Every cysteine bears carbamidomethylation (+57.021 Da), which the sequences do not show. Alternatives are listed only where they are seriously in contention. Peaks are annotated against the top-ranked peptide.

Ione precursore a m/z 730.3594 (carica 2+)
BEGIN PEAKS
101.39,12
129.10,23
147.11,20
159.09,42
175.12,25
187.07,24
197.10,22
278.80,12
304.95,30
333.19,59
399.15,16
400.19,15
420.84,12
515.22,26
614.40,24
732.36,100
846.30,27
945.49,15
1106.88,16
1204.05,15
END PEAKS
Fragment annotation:
175.12 y1 +R
614.40 y5
945.49 y8 +TDD
400.19 b4
515.22 b5 +D
197.10 b2-NH3
Hits:
1. GRADDTDDVILNR (0.90)
Modifications: none; Precursor error: -1.4 ppm; Intensity explained: 24%; Backbone bonds with an ion: 4 of 12; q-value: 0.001; From protein: Adenylate kinase (adk, P9WKF5); Location: 128-140

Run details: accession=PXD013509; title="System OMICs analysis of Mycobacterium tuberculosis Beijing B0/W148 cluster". In terms of species, the sample is from Mycobacterium tuberculosis. Experimental condition: material: cells; medium: Middlebrook 7H9 with OADC; extract: whole-cell lysate, in-gel trypsin digest. The digestion used trypsin. Instrument used: Q Exactive.